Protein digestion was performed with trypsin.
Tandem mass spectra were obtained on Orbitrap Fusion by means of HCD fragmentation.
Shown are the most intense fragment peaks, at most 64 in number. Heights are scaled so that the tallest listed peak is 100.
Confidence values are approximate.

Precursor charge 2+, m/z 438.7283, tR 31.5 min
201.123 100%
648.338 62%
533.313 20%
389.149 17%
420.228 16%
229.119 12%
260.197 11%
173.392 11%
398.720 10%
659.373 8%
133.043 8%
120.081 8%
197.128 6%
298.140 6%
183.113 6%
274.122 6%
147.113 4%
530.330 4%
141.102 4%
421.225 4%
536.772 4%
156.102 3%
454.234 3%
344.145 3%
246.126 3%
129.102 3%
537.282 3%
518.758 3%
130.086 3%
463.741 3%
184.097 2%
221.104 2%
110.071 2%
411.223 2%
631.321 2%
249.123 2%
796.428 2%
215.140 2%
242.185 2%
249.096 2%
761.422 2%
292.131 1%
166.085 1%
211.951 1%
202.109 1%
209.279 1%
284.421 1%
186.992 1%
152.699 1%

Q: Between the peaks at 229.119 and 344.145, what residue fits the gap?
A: The separation is 115.026, consistent with aspartate (D) at residue mass 115.027.

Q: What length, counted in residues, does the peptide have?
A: Residue count: 7.

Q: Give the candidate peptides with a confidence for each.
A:
1. DLDLC[+57.0215]LK: 0.99

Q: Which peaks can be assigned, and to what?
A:
147.113,y1+
260.197,y2+
420.228,y3+
533.313,y4+
648.338,y5+
761.422,y6+
229.119,b2+
344.145,b3+
129.102,y1-H2O+
130.086,y1-NH3+
242.185,y2-H2O+
201.123,a2+
246.126,internal LC[+57.0215]-CO
274.122,internal LC[+57.0215]
389.149,internal DLC[+57.0215]
133.043,C(cam) immonium

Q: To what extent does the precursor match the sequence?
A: The expected m/z is 438.7284, making the error -0.2 ppm.

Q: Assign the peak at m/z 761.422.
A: m/z 761.422 is labelled y6+, which refers to the last 6 residues (LDLCLK), charge 1+.